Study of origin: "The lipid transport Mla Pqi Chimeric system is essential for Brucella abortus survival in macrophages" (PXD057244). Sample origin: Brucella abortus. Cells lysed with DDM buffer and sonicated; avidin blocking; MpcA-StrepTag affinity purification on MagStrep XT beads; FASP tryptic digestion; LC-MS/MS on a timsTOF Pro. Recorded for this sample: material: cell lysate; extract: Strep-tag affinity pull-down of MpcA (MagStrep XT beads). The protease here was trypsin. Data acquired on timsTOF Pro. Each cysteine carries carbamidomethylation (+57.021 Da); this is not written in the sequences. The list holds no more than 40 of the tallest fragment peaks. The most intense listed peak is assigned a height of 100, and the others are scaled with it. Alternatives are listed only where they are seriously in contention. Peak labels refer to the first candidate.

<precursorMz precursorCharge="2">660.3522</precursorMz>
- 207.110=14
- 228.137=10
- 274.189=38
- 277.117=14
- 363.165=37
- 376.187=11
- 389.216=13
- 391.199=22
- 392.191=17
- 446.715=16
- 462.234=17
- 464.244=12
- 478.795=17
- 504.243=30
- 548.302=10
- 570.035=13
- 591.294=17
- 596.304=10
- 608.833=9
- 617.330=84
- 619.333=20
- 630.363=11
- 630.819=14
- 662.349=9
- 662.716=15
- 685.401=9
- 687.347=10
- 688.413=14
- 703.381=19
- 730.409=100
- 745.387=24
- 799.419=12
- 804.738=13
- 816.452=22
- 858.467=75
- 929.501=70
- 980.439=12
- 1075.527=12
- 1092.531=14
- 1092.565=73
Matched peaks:
ion	m/z
y2	274.189
y3	389.216
y4	504.243
y5	617.330
y6	730.409
y7	858.467
y8	929.501
y9	1092.565
b2	228.137
b3	391.199
b4	462.234
b6	703.381
b7	816.452
y9-NH3	1075.527
b7-NH3	799.419
int. YAQ	363.165
Best match: NIYAQIIDDVR
Confidence in the match: firm
Monoisotopic mass: 1318.6881 Da
Matched intensity: 66%
Backbone bonds with an ion: 8 of 10
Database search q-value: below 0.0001
Stretches of unproven order: N1-I2, V10-R11